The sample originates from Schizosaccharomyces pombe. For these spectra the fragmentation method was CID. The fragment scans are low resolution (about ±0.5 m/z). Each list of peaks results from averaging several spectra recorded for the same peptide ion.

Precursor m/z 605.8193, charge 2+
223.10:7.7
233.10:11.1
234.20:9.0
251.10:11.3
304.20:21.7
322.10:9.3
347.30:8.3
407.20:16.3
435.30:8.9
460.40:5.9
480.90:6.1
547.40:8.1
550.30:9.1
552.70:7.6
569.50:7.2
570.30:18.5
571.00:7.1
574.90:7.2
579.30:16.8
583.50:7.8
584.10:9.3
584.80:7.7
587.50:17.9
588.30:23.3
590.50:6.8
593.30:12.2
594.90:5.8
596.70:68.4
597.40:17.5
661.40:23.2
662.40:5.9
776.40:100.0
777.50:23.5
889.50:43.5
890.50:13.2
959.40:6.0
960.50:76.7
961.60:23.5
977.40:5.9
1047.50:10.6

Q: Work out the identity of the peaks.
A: 347.30 = y3, 460.40 = y4, 547.40 = y5, 661.40 = y6, 776.40 = y7, 889.50 = y8, 960.50 = y9, 480.90 = y9(2+), 251.10 = b2, 322.10 = b3, 435.30 = b4, 550.30 = b5, 977.40 = b9, 233.10 = b2-H2O, 304.20 = b3-H2O, 959.40 = b9-H2O, 223.10 = a2, 407.20 = a4, 1047.50 = y10 or b10-NH3, 596.70 = p-H2O(2+), 662.40 = y6 M+1, 777.50 = y7 M+1, 890.50 = y8 M+1, 961.60 = y9 M+1

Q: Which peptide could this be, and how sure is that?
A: YSAIDNSLLSK
Probability correct: 99%

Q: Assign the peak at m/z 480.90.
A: The annotation at m/z 480.90 is y9(2+), which stands for the last 9 residues (AIDNSLLSK), charge 2+.

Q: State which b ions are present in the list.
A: b2, b3, b4, b5 and b9.

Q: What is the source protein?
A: Uncharacterized CDP-alcohol phosphatidyltransferase class-I family protein C22A12.10 (SPAC22A12.10, O13901), residues 16 to 26.